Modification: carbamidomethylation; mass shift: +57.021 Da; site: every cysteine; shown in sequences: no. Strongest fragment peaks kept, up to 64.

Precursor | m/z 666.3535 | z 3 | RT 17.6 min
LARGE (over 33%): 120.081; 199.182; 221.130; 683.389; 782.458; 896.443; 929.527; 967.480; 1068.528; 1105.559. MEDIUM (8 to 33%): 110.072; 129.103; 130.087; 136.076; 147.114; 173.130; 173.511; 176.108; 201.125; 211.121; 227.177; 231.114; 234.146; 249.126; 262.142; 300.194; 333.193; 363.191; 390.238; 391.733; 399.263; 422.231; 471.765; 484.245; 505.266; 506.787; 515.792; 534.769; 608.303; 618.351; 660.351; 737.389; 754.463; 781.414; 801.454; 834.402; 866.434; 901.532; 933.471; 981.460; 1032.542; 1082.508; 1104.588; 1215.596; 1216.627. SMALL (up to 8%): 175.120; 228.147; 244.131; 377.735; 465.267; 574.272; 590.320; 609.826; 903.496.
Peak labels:
120.081: Imm-F
129.103: y1-H2O
130.087: y1-NH3
136.076: Imm-Y
147.114: y1
211.121: b2-NH3
221.130: FT-CO internal
228.147: b2
231.114: FT-H2O internal
244.131: y2-H2O
249.126: FT internal
262.142: y2
333.193: b7-H2O++
390.238: y3
391.733: b8++
465.267: b9++
484.245: y8++
505.266: y4
506.787: b10-H2O++
515.792: b10++
534.769: y9++
608.303: y10++
618.351: y5
660.351: parent-H2O+++
683.389: b7
754.463: a8
781.414: y6
782.458: b8
896.443: y7
901.532: a9
929.527: b9
967.480: y8
1068.528: y9
1215.596: y10
Top hit: ARPITSGVFTADYLDKDK (0.99)
Formula: C89H141N23O29
Error: +6.1 ppm
Matched intensity: 67%
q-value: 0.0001
Stretches of unproven order: A1-R2, P3-G7

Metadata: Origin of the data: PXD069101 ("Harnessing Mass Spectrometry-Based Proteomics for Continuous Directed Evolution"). The sample material stems from Saccharomyces cerevisiae. Proteins were proteolysed with trypsin. The experiment used HCD for fragmentation.